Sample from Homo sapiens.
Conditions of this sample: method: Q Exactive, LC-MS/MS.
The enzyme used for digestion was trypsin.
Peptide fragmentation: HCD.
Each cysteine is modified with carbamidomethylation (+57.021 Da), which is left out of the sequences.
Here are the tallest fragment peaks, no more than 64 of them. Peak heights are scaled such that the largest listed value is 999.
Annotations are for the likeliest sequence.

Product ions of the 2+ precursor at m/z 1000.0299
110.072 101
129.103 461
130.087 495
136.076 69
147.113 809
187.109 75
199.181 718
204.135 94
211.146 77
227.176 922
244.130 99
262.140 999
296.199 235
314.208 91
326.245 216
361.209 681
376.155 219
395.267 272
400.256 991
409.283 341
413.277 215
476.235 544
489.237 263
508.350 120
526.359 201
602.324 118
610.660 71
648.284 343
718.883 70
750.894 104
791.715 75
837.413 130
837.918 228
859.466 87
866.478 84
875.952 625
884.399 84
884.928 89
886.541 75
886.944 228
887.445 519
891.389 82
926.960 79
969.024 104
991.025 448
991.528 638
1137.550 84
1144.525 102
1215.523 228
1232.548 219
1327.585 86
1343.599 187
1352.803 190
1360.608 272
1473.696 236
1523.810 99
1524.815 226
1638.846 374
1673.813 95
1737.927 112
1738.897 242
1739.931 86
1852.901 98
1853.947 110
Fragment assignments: y1-H2O = 129.103; y1-NH3 = 130.087; y1 = 147.113; int(VS) = 187.109; a2 = 199.181; b2 = 227.176; y2-H2O = 244.130; y2 = 262.140; int(SLL-H2O) = 296.199; int(SLL) = 314.208; b3 = 326.245; y3 = 361.209; b4-H2O = 395.267; b4 = 413.277; y4 = 476.235; b5-H2O = 508.350; b5 = 526.359; y6 = 648.284; y15^2 = 837.413; y15^2+i = 837.918; y16^2 = 886.944; p-H2O^2 = 991.025; p-H2O^2+i = 991.528; y11-NH3 = 1215.523; y11 = 1232.548; y12 = 1360.608; y13 = 1473.696; b14 = 1523.810; b15 = 1638.846; y15 = 1673.813; b16 = 1737.927
Putative peptide: ILVSLLQANRNEGDDVDK [confident, 99%]
Elemental formula: C84H143N25O31
Calculated monoisotopic mass: 1998.0382 Da
Precursor mass error: +3.5 ppm
Species: Homo sapiens
Residues the ladder does not order: A8-E12, G13-D14